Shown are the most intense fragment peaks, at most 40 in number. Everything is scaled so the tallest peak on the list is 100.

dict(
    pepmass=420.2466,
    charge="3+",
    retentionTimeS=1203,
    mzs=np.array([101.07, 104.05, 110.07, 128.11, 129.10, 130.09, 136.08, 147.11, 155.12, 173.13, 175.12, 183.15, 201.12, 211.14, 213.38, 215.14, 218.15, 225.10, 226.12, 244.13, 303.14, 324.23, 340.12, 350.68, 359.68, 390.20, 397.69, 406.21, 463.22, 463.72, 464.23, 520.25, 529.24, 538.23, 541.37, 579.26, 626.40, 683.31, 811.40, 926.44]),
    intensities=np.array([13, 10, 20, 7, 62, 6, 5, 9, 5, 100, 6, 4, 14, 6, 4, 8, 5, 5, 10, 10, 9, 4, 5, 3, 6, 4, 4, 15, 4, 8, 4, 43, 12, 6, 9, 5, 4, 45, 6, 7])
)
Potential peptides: {"HSDHKIPIIAK": 0.99}
Modified residues: none | Elemental formula: C57H95N17O15 | Mass error: -1.1 ppm | Backbone bonds with an ion: 6 of 10 | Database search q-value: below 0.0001 | Measured neutral mass: 1257.718 Da | Order not fixed by the main ion series: H1-S2, H4-K5, P7-I9
What each peak is:
  147.11 y1
  218.15 y2
  541.37 y5
  225.10 b2
  340.12 b3
  303.14 b5^2
  359.68 b6^2
  129.10 y1-H2O
  130.09 y1-NH3
  201.12 y2-NH3
  350.68 b6-H2O^2
  110.07 immonium H
Further peaks fit a co-eluting peptide: TVMDKYGSSNR/3 at m/z 419.87, with y1 175.12, y4 463.22, y5 520.25, y6 683.31, y8 926.44

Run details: In terms of species, the sample is from Maribacter sp. MAR_2009_72. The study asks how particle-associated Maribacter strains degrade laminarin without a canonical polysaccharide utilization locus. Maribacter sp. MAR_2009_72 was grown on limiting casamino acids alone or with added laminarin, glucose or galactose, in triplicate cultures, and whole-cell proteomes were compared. The sample: strain: MAR_2009_72 (DSM 29384); material: cells; medium: HaHa_100V with 0.3 g/L casamino acids; treatment: galactose; dose: 2 g/L; time: harvest at OD600 0.25. Protease for the digest: trypsin. For these measurements the instrument was Q Exactive HF and fragmentation was done by HCD.